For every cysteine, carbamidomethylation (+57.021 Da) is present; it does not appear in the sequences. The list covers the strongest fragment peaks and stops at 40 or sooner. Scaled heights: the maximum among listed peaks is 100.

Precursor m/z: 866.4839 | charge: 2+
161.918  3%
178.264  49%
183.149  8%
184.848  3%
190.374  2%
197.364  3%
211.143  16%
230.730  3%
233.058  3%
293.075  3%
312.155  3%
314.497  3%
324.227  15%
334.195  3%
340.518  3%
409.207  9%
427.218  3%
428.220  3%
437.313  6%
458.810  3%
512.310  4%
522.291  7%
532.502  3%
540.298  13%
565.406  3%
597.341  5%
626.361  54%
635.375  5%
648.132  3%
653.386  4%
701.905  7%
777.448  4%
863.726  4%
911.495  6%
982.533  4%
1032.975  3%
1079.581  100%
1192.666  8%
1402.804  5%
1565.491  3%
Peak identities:
- internal PL-CO, 183.149
- internal PL, 211.143
- b3-H2O, 312.155
- internal PLL, 324.227
- b4-H2O, 409.207
- b4, 427.218
- a5, 512.310
- b5-H2O, 522.291
- b5, 540.298
- y6, 626.361
- b6-H2O, 635.375
- b6, 653.386
- y14^2+, 701.905
- y9, 911.495
- y10, 982.533
- y11, 1079.581
- y12, 1192.666
- y14, 1402.804
Match: LSEPLLPAGLDPGSPLR - 0.90
Elemental formula: C78H130N20O24; Error: -2.0 ppm; Neutral mass: 1730.953 Da; Stretches of unproven order: L1-E3, G9-D11, P12-R17

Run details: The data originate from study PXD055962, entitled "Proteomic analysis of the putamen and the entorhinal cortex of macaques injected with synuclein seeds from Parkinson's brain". Digestion enzyme: trypsin. Which instrument and fragmentation? Orbitrap Fusion Lumos and HCD.